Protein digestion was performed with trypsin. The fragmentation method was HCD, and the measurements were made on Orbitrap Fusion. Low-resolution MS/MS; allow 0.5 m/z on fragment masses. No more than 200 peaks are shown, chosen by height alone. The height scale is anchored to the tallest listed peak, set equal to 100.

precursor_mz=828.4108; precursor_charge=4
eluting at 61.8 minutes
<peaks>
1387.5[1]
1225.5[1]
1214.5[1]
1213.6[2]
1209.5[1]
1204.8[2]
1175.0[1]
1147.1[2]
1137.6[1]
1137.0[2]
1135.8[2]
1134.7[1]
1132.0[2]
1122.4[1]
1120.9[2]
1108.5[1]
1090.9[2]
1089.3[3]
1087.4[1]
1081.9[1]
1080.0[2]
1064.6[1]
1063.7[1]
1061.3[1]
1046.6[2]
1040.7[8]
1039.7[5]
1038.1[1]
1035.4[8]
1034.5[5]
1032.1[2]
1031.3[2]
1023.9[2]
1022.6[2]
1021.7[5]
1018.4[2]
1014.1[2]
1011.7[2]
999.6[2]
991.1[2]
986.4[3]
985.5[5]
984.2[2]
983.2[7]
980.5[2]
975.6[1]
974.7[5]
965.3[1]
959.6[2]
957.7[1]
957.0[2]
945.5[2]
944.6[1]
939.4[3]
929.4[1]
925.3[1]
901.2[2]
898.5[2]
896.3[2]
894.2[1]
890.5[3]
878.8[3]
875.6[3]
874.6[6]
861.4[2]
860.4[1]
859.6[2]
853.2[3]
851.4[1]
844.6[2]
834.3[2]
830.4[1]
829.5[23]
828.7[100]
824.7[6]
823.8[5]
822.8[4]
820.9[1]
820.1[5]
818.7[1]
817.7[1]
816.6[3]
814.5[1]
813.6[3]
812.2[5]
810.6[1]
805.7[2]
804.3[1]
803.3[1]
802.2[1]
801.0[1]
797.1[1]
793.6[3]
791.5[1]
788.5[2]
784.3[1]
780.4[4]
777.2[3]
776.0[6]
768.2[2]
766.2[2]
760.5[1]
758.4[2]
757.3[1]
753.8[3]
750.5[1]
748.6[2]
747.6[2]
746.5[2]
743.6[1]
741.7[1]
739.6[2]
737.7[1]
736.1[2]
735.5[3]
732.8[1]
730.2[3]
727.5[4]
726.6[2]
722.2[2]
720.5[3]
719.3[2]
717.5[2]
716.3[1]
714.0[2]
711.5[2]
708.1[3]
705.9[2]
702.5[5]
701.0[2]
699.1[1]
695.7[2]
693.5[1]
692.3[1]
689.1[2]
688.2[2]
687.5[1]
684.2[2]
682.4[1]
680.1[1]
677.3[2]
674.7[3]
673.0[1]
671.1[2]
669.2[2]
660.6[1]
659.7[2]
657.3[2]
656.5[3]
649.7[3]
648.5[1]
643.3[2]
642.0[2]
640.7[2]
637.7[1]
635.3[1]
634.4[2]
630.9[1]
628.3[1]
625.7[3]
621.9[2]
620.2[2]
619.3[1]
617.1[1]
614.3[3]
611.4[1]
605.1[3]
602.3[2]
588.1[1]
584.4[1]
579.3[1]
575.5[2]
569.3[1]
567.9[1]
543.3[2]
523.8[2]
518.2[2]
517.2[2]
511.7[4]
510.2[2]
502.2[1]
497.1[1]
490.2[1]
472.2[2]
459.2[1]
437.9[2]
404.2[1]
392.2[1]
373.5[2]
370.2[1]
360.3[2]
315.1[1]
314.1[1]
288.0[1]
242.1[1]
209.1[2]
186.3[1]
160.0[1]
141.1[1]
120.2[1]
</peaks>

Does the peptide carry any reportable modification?
Yes, it has carbamidomethylation on C4 and carbamidomethylation on C17.

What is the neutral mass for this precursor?
3309.614 Da, i.e. (m/z − 1.00728) × 4.

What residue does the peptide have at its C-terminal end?
Arginine, R.

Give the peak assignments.
b18²⁺: 983.2
y9: 874.6
y10: 1021.7
b19²⁺: 1039.7
y18²⁺: 939.4
y9+i: 875.6
b20²⁺: 1089.3
y7: 746.5
b8: 896.3
b5: 543.3
y10+i: 1022.6
y7+i: 747.6
y11: 1134.7
y3: 404.2
b10: 1108.5
b11: 1209.5

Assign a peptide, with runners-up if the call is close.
{"PDAC(+57.02)VHDTPDTPKTPAC(+57.02)TLVIFGAGGDLTKR": "confident"}

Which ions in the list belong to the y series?
y3, y7, y9, y10, y11 and y18.

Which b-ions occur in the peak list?
b5, b8, b10, b11, b18, b19 and b20.

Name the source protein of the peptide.
Glucose-6-phosphate 1-dehydrogenase (zwf, B7KNZ6), residues 2 to 32.